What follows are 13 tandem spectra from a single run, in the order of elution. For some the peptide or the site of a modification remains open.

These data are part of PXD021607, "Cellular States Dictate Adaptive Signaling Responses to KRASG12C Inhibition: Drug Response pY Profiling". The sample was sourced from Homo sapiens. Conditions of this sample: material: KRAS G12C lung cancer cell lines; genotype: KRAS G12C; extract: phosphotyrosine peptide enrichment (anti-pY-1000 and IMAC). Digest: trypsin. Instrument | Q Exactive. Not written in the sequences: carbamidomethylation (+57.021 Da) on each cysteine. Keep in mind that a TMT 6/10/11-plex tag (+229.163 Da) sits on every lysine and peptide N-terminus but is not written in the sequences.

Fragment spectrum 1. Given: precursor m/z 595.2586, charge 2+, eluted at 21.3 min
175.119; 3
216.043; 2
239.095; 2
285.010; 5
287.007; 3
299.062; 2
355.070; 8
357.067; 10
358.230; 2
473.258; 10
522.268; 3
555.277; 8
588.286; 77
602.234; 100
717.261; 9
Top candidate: QDDPSY[Phospho]R [0.95]
Calculated mass: 1188.5015 Da
Mass error: +0.9 ppm
Bonds covered: 4 of 6
Order taken from the database: P4-Y6
Marked peaks: 175.12 (y(1)), 602.23 (y(4)), 717.26 (y(5)), 358.23 (b(1)), 473.26 (b(2)), 588.29 (b(3)), 216.04 (immonium Y(ph))

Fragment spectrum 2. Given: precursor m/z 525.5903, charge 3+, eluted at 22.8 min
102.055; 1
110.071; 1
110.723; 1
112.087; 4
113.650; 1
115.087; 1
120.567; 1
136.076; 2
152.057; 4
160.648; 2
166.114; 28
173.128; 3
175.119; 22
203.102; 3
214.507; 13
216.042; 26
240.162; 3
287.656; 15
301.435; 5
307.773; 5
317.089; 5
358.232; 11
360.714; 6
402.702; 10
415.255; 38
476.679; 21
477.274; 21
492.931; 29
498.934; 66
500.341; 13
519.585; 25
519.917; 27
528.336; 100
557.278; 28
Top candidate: QGIY[Phospho]TENERR [0.95]
Calculated mass: 1573.7453 Da
Mass error: +2.4 ppm
Bonds covered: 7 of 9
Order taken from the database: T5-E6, N7-E8
Marked peaks: 175.12 (y(1)), 166.11 (y(2) 2+), 287.66 (y(4) 2+), 402.70 (y(6) 2+), 358.23 (b(1)), 415.26 (b(2)), 528.34 (b(3)), 557.28 (y(4)-NH3), 500.34 (a(3)), 492.93 (precursor-H3PO4 3+), 519.59 (precursor-H2O 3+), 519.92 (precursor-NH3 3+), 102.06 (immonium E), 112.09 (immonium R-NH3), 136.08 (immonium Y), 216.04 (immonium Y(ph))

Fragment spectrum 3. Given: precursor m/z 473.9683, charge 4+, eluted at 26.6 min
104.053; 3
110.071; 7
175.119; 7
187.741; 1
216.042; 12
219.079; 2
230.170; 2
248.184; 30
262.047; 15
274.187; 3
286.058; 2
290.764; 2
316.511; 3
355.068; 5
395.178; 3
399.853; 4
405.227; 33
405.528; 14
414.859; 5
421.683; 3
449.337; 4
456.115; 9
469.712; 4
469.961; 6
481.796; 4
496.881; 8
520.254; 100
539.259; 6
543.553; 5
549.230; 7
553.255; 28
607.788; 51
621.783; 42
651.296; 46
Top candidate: Y[Phospho]RFQSNHMDMVR [0.95]
Calculated mass: 1891.8426 Da
Mass error: +0.8 ppm
Bonds covered: 6 of 11
Order taken from the database: Y1-N6
Marked peaks: 175.12 (y(1)), 274.19 (y(2)), 405.23 (y(3)), 520.25 (y(4)), 651.30 (y(5)), 553.26 (b(6) 2+), 621.78 (b(7) 2+), 414.86 (b(7) 3+), 496.88 (b(9) 3+), 469.71 (precursor-NH3 4+), 104.05 (immonium M), 110.07 (immonium H), 216.04 (immonium Y(ph)), 230.17 (whole tag), 469.96 (precursor-NH3 4+ isotope)

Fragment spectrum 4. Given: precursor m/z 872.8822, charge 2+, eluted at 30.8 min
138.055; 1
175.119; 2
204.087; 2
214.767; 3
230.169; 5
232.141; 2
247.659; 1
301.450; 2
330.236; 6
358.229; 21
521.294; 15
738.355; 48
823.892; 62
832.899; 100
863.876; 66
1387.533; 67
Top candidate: QYAGY[Phospho]DYSQQGR [0.90]
Calculated mass: 1743.7457 Da
Mass error: +2.4 ppm
Bonds covered: 5 of 11
Order taken from the database: A3-D6, Y7-Q10
Marked peaks: 175.12 (y(1)), 232.14 (y(2)), 738.36 (y(6)), 1387.53 (y(11)), 358.23 (b(1)), 521.29 (b(2)), 330.24 (a(1)), 823.89 (precursor-H3PO4 2+), 863.88 (precursor-H2O 2+), 230.17 (whole tag)

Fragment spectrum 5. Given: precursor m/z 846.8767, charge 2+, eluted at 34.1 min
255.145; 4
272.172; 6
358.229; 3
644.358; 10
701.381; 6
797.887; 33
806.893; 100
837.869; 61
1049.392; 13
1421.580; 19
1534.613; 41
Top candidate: GASQAGMTGY[Phospho]GMPR [0.85]; something unlisted [0.15]
Calculated mass: 1691.7364 Da
Mass error: +1.5 ppm
Bonds covered: 4 of 13
Order taken from the database: G1-A2, S3-A5, M7-M12, P13-R14
Marked peaks: 272.17 (y(2)), 1049.39 (y(9)), 358.23 (b(2)), 644.36 (b(5)), 701.38 (b(6)), 1421.58 (b(12)), 255.15 (y(2)-NH3), 797.89 (precursor-H3PO4 2+), 837.87 (precursor-H2O 2+)

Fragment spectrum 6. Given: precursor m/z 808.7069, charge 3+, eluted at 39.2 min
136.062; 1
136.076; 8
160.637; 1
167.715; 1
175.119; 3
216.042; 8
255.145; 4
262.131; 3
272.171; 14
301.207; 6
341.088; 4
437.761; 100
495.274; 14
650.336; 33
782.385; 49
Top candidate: AYADSY[Phospho]YYEDGGMKPR [0.35]; AYADSYY[Phospho]YEDGGMKPR [0.30]; AYADSYYY[Phospho]EDGGMKPR [0.20]; AYADS[Phospho]YYYEDGGMKPR [0.05]
Positional isomers that this scan does not fully resolve.
Marked peaks (best match): 175.12 (y(1)), 272.17 (y(2)), 437.76 (y(6) 2+), 495.27 (y(7) 2+), 301.21 (b(1)), 650.34 (b(4)), 255.15 (y(2)-NH3), 136.08 (immonium Y), 216.04 (immonium Y(ph))

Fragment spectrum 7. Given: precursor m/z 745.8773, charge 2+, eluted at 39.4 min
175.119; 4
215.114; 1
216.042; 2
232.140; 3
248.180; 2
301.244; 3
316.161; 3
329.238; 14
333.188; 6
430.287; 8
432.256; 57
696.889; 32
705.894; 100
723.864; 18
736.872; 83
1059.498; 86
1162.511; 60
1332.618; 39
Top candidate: VTAY[Phospho]TVDVTGR [0.99]
Calculated mass: 1489.7381 Da
Mass error: +1.3 ppm
Bonds covered: 6 of 10
Order taken from the database: A3-D7
Marked peaks: 175.12 (y(1)), 232.14 (y(2)), 333.19 (y(3)), 432.26 (y(4)), 1162.51 (y(10)), 329.24 (b(1)), 430.29 (b(2)), 1059.50 (b(7)), 215.11 (y(2)-NH3), 316.16 (y(3)-NH3), 301.24 (a(1)), 696.89 (precursor-H3PO4 2+), 736.87 (precursor-H2O 2+), 216.04 (immonium Y(ph))

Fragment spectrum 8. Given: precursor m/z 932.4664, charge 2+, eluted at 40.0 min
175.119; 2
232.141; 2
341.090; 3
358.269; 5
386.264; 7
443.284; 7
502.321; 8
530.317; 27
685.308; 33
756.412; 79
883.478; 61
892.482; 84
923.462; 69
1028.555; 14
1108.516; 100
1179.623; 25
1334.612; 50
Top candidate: GVGSPEPGPTAPY[Phospho]LGR [0.90]
Calculated mass: 1862.9131 Da
Mass error: +2.8 ppm
Bonds covered: 7 of 15
Order taken from the database: G1-V2, P5-E6, P7-A11, P12-L14
Marked peaks: 175.12 (y(1)), 232.14 (y(2)), 685.31 (y(5)), 1108.52 (y(10)), 1334.61 (y(12)), 386.26 (b(2)), 443.28 (b(3)), 530.32 (b(4)), 756.41 (b(6)), 1179.62 (b(11)), 892.48 (b(8)-H2O), 358.27 (a(2)), 502.32 (a(4)), 883.48 (precursor-H3PO4 2+), 923.46 (precursor-H2O 2+), 341.09 (PY[Phospho] internal)

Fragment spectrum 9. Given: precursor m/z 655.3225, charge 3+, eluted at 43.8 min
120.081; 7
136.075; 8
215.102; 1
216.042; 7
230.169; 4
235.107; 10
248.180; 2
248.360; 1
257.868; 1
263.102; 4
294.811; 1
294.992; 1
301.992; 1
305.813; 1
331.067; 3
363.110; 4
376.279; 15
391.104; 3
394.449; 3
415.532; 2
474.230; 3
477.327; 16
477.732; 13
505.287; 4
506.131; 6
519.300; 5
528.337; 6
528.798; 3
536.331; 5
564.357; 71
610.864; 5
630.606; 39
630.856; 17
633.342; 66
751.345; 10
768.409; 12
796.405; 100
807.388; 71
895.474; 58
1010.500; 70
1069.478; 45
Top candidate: STTNYVDFY[Phospho]STK [0.99]
Calculated mass: 1962.9382 Da
Mass error: +3.8 ppm
Bonds covered: 9 of 11
Order taken from the database: S1-T3
Marked peaks: 376.28 (y(1)), 477.33 (y(2)), 564.36 (y(3)), 807.39 (y(4)), 477.73 (y(5) 2+), 1069.48 (y(6)), 519.30 (b(3)), 633.34 (b(4)), 796.41 (b(5)), 895.47 (b(6)), 1010.50 (b(7)), 768.41 (a(5)), 215.10 (VD internal), 235.11 (DF-CO internal), 263.10 (DF internal), 331.07 (Y[Phospho]S internal), 363.11 (FY[Phospho]-CO internal), 391.10 (FY[Phospho] internal), 506.13 (DFY[Phospho] internal), 120.08 (immonium F), 136.08 (immonium Y), 216.04 (immonium Y(ph)), 230.17 (whole tag)

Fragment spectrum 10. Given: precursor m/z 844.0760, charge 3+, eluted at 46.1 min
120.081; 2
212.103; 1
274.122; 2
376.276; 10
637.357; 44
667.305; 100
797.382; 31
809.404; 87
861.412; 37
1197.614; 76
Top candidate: YY[Phospho]RPTEVDFLQGDCTK [0.50]; Y[Phospho]YRPTEVDFLQGDCTK [0.40]
Positional isomers that this scan does not fully resolve.
Marked peaks (best match): 376.28 (y(1)), 637.36 (y(3)), 809.40 (y(5)), 1197.61 (y(8)), 667.31 (b(8) 2+), 797.38 (b(10) 2+), 861.41 (b(11) 2+), 120.08 (immonium F)

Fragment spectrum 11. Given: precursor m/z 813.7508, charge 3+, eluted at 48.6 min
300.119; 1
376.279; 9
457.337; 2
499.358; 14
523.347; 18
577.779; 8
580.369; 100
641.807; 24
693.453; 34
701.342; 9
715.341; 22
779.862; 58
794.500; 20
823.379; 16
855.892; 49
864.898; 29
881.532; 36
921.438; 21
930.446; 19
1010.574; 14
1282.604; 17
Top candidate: IRPGEY[Phospho]EQFESTIGFK [0.99]
Calculated mass: 2438.2289 Da
Mass error: +0.7 ppm
Bonds covered: 10 of 15
Order taken from the database: I1-R2, P3-E7
Marked peaks: 376.28 (y(1)), 523.35 (y(2)), 580.37 (y(3)), 693.45 (y(4)), 794.50 (y(5)), 881.53 (y(6)), 1010.57 (y(7)), 499.36 (b(2)), 577.78 (b(7) 2+), 1282.60 (b(8)), 641.81 (b(8) 2+), 715.34 (b(9) 2+), 779.86 (b(10) 2+), 823.38 (b(11) 2+), 930.45 (b(13) 2+), 864.90 (b(12)-H2O 2+), 921.44 (b(13)-H2O 2+)

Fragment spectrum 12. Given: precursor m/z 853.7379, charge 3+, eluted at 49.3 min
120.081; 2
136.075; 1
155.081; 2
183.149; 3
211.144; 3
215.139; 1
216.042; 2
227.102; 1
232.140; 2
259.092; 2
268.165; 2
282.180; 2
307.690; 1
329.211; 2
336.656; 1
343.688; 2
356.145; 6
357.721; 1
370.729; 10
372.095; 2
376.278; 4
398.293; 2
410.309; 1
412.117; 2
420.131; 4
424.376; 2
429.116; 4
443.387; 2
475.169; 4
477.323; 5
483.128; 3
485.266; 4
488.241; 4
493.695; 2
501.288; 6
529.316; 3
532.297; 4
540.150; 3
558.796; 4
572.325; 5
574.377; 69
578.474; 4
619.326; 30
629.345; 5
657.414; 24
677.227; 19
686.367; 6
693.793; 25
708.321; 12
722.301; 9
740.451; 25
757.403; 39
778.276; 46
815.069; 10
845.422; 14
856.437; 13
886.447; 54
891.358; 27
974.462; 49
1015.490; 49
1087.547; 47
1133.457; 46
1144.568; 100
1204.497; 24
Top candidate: AAEAGGAEEQY[Phospho]GFLTT[Phospho]PTK [0.98]
Calculated mass: 2558.1749 Da
Mass error: +6.6 ppm
Bonds covered: 13 of 18
Order taken from the database: A1-E3, Q10-G12, T15-T16
Marked peaks: 376.28 (y(1)), 477.32 (y(2)), 574.38 (y(3)), 856.44 (y(5)), 485.27 (y(6) 2+), 558.80 (y(7) 2+), 501.29 (b(3)), 572.33 (b(4)), 629.35 (b(5)), 686.37 (b(6)), 757.40 (b(7)), 886.45 (b(8)), 1015.49 (b(9)), 657.41 (y(4)-H3PO4), 329.21 (y(4)-H3PO4 2+), 429.12 (QY[Phospho]G internal), 120.08 (immonium F), 136.08 (immonium Y), 216.04 (immonium Y(ph))

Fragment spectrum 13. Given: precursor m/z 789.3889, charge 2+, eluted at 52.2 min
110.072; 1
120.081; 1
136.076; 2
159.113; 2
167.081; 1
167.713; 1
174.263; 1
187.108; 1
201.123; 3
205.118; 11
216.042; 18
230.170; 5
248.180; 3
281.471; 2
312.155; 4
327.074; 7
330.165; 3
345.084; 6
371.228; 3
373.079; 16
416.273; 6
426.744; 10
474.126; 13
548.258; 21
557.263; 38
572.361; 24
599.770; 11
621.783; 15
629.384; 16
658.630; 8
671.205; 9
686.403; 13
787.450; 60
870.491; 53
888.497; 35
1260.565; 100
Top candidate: VSGVGGTTY[Phospho]EISV [0.99]
Calculated mass: 1576.7589 Da
Mass error: +2.8 ppm
Bonds covered: 8 of 12
Order taken from the database: V1-S2, G3-V4, Y9-E10, S12-V13
Marked peaks: 205.12 (y(2)), 416.27 (b(2)), 572.36 (b(4)), 629.38 (b(5)), 686.40 (b(6)), 787.45 (b(7)), 888.50 (b(8)), 1260.57 (b(10)), 187.11 (y(2)-H2O), 870.49 (b(8)-H2O), 201.12 (IS internal), 312.16 (EIS-H2O internal), 327.07 (TY[Phospho]-H2O internal), 330.17 (EIS internal), 345.08 (TY[Phospho] internal), 373.08 (Y[Phospho]E internal), 474.13 (TY[Phospho]E internal), 136.08 (immonium Y), 216.04 (immonium Y(ph)), 230.17 (whole tag)